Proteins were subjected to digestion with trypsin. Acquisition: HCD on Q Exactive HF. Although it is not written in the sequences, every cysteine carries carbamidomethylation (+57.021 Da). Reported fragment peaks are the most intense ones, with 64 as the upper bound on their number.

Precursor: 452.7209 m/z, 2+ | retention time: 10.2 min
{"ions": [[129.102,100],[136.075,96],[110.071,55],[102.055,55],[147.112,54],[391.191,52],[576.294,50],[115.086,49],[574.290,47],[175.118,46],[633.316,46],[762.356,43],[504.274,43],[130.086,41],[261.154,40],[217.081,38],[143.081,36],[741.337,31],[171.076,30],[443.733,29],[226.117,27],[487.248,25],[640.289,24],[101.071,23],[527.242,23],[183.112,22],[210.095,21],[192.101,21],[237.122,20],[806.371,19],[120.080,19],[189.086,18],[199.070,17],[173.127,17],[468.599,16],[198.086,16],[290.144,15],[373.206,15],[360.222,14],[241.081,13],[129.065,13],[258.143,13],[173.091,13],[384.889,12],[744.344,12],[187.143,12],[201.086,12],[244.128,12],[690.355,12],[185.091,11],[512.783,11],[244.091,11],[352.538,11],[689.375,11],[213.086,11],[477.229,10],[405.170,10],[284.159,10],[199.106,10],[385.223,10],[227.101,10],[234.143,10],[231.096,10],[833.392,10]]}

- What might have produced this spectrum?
  AAEEISER [99%]

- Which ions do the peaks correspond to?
  102.055 = Imm-E, 115.086 = a(2), 143.081 = b(2), 175.118 = y(1), 244.128 = a(3), 391.191 = y(3), 487.248 = y(4)-NH3, 504.274 = y(4), 633.316 = y(5), 744.344 = y(6)-H2O, 762.356 = y(6), 833.392 = y(7)

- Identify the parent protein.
  Prohibitin (LOC116295634, A0A6P8HVK6, Actinia tenebrosa), residues 243 to 250.

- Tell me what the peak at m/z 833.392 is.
  The ion y(7) accounts for m/z 833.392: the last 7 residues (AEEISER), charge 1+.

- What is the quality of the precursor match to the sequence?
  The error is -2.8 ppm relative to the theoretical m/z of 452.7222.